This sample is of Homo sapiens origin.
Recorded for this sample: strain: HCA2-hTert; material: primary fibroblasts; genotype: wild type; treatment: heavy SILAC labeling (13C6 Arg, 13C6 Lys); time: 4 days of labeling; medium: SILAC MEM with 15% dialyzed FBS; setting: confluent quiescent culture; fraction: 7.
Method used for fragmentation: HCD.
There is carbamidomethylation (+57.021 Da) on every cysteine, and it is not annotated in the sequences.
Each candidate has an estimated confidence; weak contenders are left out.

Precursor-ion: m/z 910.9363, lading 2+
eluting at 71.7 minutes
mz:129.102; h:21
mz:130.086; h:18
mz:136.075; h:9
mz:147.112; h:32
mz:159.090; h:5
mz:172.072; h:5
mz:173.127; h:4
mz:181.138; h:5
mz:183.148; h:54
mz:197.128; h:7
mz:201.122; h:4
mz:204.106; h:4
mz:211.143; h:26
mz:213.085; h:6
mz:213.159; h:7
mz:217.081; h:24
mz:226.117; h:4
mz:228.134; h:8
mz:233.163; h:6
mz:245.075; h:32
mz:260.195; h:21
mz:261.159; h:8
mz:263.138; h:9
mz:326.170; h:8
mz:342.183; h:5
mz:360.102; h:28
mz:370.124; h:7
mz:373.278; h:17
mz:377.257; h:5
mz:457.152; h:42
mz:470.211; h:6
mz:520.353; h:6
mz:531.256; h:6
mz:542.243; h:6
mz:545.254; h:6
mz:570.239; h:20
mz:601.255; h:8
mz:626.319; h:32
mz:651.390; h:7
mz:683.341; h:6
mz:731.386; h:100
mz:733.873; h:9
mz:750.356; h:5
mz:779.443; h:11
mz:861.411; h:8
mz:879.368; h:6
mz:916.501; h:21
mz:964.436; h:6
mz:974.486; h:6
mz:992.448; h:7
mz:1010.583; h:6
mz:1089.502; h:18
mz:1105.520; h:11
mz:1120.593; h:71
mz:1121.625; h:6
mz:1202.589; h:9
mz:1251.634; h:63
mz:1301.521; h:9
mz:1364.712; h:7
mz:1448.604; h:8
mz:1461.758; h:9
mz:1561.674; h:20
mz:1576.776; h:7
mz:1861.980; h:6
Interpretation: DEDPIMGFHQMFLLK
Conf.: secure, 99%
Calculated mass: 1819.8637 Da | Organism: Homo sapiens | Residues the ladder does not order: D1-E2, G7-F8
Peak annotations: 129.102 -> y1-H2O; 130.086 -> y1-NH3; 147.112 -> y1; 183.148 -> internal PI-CO; 211.143 -> internal PI; 213.085 -> internal DP; 217.081 -> a2; 233.163 -> internal FL-CO; 245.075 -> b2; 260.195 -> y2; 261.159 -> internal FL; 326.170 -> internal DPI; 342.183 -> internal PIM; 360.102 -> b3; 373.278 -> y3; 457.152 -> b4; 470.211 -> internal GFHQ; 520.353 -> y4; 542.243 -> a5; 570.239 -> b5; 626.319 -> y10++; 651.390 -> y5; 731.386 -> y12++; 779.443 -> y6; 916.501 -> y7; 1120.593 -> y9; 1251.634 -> y10; 1301.521 -> b11; 1364.712 -> y11; 1448.604 -> b12; 1461.758 -> y12; 1561.674 -> b13; 1576.776 -> y13